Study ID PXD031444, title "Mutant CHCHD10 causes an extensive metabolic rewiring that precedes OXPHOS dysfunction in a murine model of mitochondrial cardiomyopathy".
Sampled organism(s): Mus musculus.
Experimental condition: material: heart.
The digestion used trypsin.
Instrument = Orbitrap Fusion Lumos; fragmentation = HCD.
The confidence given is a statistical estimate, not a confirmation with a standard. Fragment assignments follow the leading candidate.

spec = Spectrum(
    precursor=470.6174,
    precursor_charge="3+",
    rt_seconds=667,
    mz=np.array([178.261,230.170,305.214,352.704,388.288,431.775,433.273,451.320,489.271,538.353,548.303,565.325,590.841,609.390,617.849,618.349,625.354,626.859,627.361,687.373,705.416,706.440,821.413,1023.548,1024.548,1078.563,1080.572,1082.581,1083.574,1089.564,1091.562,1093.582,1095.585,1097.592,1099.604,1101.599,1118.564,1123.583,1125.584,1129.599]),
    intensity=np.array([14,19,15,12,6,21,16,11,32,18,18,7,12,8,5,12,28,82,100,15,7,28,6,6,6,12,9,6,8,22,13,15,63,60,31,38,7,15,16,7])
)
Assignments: 451.320 -> y1, 538.353 -> y2, 609.390 -> y3, 706.440 -> y4, 431.775 -> y5 2+, 433.273 -> b1, 548.303 -> b2, 352.704 -> b3 2+, 687.373 -> b3-NH3, 305.214 -> intact tag
Sequence: [TMTpro]-QDRPASK[TMTpro] (firm)
Theoretical neutral mass: 1408.8284 Da
Protein: DDB1- and CUL4-associated factor 8 (Dcaf8, Q8N7N5)
Location: 309-315
Order not fixed by the main ion series: none